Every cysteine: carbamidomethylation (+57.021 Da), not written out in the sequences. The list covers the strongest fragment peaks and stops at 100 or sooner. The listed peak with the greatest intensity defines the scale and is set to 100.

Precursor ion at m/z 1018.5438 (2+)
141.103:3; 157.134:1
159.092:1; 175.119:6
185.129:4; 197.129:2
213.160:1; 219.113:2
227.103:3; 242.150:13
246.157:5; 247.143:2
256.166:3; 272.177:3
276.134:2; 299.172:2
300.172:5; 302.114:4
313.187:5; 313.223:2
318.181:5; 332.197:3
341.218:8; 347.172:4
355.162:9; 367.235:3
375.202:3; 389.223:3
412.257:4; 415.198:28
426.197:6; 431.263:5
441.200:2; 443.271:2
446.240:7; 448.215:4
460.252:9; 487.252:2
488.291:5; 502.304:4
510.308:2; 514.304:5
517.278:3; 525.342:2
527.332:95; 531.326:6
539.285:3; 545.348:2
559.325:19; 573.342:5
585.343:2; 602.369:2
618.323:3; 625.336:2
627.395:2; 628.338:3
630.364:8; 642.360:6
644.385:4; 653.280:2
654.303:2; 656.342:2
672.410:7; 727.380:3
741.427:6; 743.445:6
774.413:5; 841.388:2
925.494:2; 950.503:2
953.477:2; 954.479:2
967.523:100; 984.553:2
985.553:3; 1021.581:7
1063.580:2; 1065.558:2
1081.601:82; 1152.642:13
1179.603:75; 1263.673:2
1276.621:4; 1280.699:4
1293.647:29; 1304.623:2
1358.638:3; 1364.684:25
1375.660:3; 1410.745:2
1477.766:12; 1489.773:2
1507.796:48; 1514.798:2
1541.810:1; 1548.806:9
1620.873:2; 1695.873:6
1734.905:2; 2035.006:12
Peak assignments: 175.12: y(1); 246.16: y(2); 527.33: y(5); 642.36: y(6); 741.43: y(7); 967.52: y(9); 1179.60: y(11); 1293.65: y(12); 1364.68: y(13); 1477.77: y(14); 1548.81: y(15); 1695.87: y(16); 242.15: b(3); 341.22: b(4); 488.29: b(5); 559.33: b(6); 672.41: b(7); 743.45: b(8); 510.31: y(5)-NH3; 625.34: y(6)-NH3; 950.50: y(9)-NH3; 1276.62: y(12)-NH3; 313.22: a(4); 157.13: int. AI-CO; 185.13: int. AI; 213.16: int. IV; 219.11: int. FA; 227.10: int. PE; 247.14: int. VF; 256.17: int. ALA; 299.17: int. LAN; 318.18: int. VFA; 332.20: int. FAL; 441.20: int. DPEV; 653.28: int. PDPEVD
Candidates:
  GAIVFALANPDPEVDPAIAR (99%)
Modified residues: none | Molecular formula: C92H146N24O28 | Calculated monoisotopic mass: 2035.0738 Da | Bond coverage: 13 of 19 | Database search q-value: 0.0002 | Organism: Streptomyces rimosus | Order not shown by the fragments: G1-I3, P10-D11, P12-E13, P16-I18

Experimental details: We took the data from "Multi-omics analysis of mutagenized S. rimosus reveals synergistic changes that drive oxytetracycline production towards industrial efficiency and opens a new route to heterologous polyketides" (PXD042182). This one is from Streptomyces rimosus subsp. rimosus. Sample details: material: cells. The protease used was trypsin. What were the spectra measured on? Q Exactive HF. Fragments with a clear isotope pattern were recalculated as singly charged ions.